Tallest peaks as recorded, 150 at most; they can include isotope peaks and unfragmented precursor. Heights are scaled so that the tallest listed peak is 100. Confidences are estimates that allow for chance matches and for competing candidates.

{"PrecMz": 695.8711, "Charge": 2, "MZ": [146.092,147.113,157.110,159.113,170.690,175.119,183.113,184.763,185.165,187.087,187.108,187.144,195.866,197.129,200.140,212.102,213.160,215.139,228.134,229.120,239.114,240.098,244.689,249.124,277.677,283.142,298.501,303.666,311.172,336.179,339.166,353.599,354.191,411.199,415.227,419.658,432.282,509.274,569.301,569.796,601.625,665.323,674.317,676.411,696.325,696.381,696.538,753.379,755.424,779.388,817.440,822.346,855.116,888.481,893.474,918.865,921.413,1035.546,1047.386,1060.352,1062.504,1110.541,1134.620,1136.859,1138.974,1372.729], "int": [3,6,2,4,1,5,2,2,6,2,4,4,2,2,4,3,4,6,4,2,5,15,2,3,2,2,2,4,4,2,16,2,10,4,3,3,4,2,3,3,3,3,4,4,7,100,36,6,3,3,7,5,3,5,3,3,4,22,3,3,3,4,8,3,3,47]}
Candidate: QQVFAGNVDSVVK 0.99
Molecular formula: C61H99N17O20
Calculated mass: 1389.7252 Da
Error: +1.7 ppm
Protein match: Ras GTPase-activating-like protein IQGAP2 (Iqgap2, Q3UQ44)
Position in protein: 714-726
Precursor neutral mass: 1389.728 Da
Order not shown by the fragments: G6-D9, S10-V12
Identified fragments: 147.11 = y1, 432.28 = y4, 817.44 = y8, 888.48 = y9, 1035.55 = y10, 1134.62 = y11, 509.27 = y10-18^2, 239.11 = b2-18, 240.10 = b2-17, 339.17 = b3-17

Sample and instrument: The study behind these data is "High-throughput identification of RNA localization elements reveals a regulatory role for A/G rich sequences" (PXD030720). The material is from Mus musculus. Digestion: trypsin. Analysis was carried out on Q Exactive HF. Where isotope peaks gave a fragment's charge, it was converted to its singly charged m/z.